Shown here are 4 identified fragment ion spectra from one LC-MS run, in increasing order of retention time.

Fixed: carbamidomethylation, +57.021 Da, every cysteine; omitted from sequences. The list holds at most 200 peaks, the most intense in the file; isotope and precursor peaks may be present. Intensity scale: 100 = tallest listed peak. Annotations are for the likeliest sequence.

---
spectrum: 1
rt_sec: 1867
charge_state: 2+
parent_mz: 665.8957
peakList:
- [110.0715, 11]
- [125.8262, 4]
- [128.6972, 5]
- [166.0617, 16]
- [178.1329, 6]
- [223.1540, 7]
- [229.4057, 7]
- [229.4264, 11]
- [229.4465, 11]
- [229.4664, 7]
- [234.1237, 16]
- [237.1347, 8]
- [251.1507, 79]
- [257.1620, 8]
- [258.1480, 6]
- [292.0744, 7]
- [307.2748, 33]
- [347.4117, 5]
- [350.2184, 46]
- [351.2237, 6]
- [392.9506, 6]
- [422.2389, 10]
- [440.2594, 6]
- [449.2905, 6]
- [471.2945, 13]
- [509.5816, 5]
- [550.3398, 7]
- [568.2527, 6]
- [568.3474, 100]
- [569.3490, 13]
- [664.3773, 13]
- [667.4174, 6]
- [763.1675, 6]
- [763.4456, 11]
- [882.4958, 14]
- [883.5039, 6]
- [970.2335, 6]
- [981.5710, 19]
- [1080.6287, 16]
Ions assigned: 471.2945 -> y4+; 568.3474 -> y5+ +P; 882.4958 -> y8+ +SQV; 981.5710 -> y9+ +V; 1080.6287 -> y10+ +V; 251.1507 -> b2+ +LH; 350.2184 -> b3+ +V; 449.2905 -> b4+ +V; 763.4456 -> b7+ +SQV; 257.1620 -> y2-H2O+; 258.1480 -> y2-NH3+; 422.2389 -> b8-NH3++; 223.1540 -> a2+; 237.1347 -> int(HV); 110.0715 -> imm(H); 351.2237 -> b3+ iso1; 569.3490 -> y5+ iso1; 883.5039 -> y8+ iso1
Call: LHVVSQVPPVQK (90%)
PTMs: none
Chemical formula: C61H103N17O16
Matched intensity: 67%
Bonds covered: 5 of 11
Protein's organism: Ixodes ricinus
Precursor neutral mass: 1329.777 Da

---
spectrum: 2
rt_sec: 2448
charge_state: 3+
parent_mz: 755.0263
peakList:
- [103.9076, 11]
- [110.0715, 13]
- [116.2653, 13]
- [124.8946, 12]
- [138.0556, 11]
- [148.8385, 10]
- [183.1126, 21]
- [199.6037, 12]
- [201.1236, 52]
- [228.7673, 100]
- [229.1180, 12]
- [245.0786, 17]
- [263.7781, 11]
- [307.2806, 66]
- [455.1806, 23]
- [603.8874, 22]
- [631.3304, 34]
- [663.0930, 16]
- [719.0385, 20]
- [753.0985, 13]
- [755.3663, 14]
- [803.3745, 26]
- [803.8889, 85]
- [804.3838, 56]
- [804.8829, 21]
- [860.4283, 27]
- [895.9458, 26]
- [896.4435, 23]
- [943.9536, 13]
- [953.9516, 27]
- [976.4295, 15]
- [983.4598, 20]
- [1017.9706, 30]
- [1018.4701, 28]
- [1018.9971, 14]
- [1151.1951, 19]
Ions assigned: 631.3304 -> y5+; 803.8889 -> y13++; 860.4283 -> y14++ +L; 895.9458 -> y15++ +A; 1017.9706 -> y17++ +ED; 229.1180 -> b2+ +EV; 455.1806 -> b4-H2O+; 201.1236 -> a2+; 110.0715 -> imm(H); 804.3838 -> y13++ iso1; 804.8829 -> y13++ iso2; 896.4435 -> y15++ iso1; 1018.4701 -> y17++ iso1
Call: EVEDALPITDRDYDHVYGR (90%)
PTMs: none
Chemical formula: C98H147N27O35
Matched intensity: 46%
Bonds covered: 5 of 18
Precursor neutral mass: 2262.057 Da

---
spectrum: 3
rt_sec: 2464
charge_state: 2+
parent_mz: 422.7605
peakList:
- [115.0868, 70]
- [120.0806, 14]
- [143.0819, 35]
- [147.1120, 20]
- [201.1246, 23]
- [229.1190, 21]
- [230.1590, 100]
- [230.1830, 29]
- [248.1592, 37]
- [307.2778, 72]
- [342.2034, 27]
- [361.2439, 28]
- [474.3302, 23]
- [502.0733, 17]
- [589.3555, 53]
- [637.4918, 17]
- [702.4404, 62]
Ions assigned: 147.1120 -> y1+ +K; 248.1592 -> y2+ +T; 361.2439 -> y3+ +L; 474.3302 -> y4+ +L; 589.3555 -> y5+ +D; 702.4404 -> y6+ +L; 143.0819 -> b2+ +AA; 115.0868 -> a2+; 201.1246 -> int(LD-CO); 229.1190 -> int(LD); 342.2034 -> int(LDL)
Call: AALDLLTK (99%)
PTMs: none
Chemical formula: C38H69N9O12
Matched intensity: 61%
Bonds covered: 6 of 7
Precursor neutral mass: 843.506 Da

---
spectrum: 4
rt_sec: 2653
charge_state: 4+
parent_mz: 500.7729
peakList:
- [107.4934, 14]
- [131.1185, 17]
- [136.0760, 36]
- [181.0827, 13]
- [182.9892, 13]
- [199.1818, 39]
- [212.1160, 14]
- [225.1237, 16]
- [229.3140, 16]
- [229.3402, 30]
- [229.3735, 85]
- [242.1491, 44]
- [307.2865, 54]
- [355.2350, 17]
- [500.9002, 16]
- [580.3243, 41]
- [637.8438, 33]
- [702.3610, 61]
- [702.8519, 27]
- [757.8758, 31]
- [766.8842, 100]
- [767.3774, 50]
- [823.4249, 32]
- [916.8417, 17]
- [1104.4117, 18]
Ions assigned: 580.3243 -> y9++; 637.8438 -> y10++ +D; 702.3610 -> y11++ +E; 766.8842 -> y12++ +E; 823.4249 -> y13++ +L; 242.1491 -> b2+ +IQ; 355.2350 -> b3+ +L; 757.8758 -> y12-H2O++; 225.1237 -> b2-NH3+
Call: IQLLEEDLERSEERLK (90%)
PTMs: none
Chemical formula: C85H146N24O31
Matched intensity: 45%
Bonds covered: 6 of 15
Precursor neutral mass: 1999.062 Da

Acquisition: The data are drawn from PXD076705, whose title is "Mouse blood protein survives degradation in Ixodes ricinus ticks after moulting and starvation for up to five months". The origin of the sample is Ixodes ricinus. The study asks whether mouse blood proteins taken up by Ixodes ricinus larvae persist through moulting into nymphs and during later starvation, which is relevant to alpha-Gal sensitisation by ticks. Larvae were fed on mice and moulted into nymphs, and pooled nymphs were analysed at 0, 10 and 20 weeks of starvation. Unfed larvae served as the negative control. Experimental condition: material: whole tick protein extract (pooled ticks). The peptides come from proteins digested with trypsin. These are HCD spectra acquired on Q Exactive HF.